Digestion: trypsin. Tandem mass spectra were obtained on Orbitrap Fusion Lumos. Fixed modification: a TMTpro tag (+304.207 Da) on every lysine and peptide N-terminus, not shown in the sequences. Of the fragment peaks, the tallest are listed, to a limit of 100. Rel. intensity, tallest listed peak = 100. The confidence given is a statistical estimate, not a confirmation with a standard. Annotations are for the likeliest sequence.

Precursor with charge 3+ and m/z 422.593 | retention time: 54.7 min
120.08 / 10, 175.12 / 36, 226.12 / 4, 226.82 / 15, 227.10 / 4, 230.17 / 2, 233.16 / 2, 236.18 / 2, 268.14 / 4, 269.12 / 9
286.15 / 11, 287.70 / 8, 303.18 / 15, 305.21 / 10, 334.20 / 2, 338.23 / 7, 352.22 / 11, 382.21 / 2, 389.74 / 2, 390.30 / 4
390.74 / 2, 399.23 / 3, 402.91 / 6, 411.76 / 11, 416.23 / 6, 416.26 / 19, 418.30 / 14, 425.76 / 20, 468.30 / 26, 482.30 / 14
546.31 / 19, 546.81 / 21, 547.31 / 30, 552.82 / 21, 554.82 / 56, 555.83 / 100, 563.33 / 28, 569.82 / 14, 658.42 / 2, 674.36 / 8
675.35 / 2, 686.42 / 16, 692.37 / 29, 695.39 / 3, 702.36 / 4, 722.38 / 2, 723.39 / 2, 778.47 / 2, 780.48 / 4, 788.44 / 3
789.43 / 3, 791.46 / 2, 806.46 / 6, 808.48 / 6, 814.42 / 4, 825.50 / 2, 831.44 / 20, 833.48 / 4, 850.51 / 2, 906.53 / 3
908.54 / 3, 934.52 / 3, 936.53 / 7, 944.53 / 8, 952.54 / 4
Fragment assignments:
175.12 → y1
303.18 → y2
416.26 → y3
563.33 → y4
692.37 → y5
418.30 → b1
287.70 → b2++
352.22 → b3++
850.51 → b4
425.76 → b4++
482.30 → b5++
286.15 → y2-NH3
399.23 → y3-NH3
674.36 → y5-H2O
831.44 → y6-NH3
416.23 → y6-NH3++
686.42 → b3-NH3
833.48 → b4-NH3
390.30 → a1
120.08 → imm F
305.21 → whole tag
ID: LREFIQR (very high)
Mods: only the fixed ones
Matched intensity: 40%
Cleavages seen: 6 of 6
Stretches of unproven order: none